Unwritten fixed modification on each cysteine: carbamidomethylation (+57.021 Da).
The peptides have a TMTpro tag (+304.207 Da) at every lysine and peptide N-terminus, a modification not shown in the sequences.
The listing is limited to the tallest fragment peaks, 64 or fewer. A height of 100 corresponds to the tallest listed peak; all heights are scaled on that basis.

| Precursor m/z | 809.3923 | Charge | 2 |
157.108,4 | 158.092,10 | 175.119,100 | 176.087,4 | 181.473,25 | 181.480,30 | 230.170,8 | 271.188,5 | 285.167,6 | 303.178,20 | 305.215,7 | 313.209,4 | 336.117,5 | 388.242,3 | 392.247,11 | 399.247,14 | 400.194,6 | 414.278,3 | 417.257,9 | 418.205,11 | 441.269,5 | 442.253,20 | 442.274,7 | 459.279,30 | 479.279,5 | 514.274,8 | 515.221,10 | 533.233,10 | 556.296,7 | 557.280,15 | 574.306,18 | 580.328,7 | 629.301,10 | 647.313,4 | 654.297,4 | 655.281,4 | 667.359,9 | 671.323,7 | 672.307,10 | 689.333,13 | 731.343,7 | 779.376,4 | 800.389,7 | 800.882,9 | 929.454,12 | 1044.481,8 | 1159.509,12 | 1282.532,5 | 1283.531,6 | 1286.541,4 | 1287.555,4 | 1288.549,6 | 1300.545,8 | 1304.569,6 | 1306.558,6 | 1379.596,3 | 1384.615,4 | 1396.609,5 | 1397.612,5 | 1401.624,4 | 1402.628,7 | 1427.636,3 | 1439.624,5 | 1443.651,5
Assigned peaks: y1 = 175.119; y3 = 388.242; y4 = 459.279; y5 = 574.306; y6 = 689.333; b1 = 392.247; b2 = 479.279; b3 = 580.328; b4 = 667.359; b6 = 929.454; b7 = 1044.481; b8 = 1159.509; y1-H2O = 157.108; y1-NH3 = 158.092; y2-H2O = 313.209; y4-H2O = 441.269; y4-NH3 = 442.253; y5-H2O = 556.296; y5-NH3 = 557.280; y6-H2O = 671.323; y6-NH3 = 672.307; p-H2O 2+ = 800.389; p-NH3 2+ = 800.882; internal-AGR = 285.167; internal-DAGR = 400.194; intact tag = 305.215
Plausible peptides:
1. SSTSFDDDAGRR, 99%
Elemental formula: C59[13C]7H105N19[15N]2O26
Calculated mass: 1616.7715 Da
Precursor error: -0.9 ppm
Matched intensity: 54%
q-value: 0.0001
Taxon: Mus musculus
Measured neutral mass: 1616.770 Da

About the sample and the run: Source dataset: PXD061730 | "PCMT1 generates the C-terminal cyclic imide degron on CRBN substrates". Species listed for the study: Homo sapiens and Mus musculus. Experimental condition: run type: fraction series; material: hippocampus; tmt channels: wild type and Crbn knockout mice (4 each); fraction: 7. For digestion, trypsin was used. The spectra come from Orbitrap Eclipse, and fragmentation was by HCD.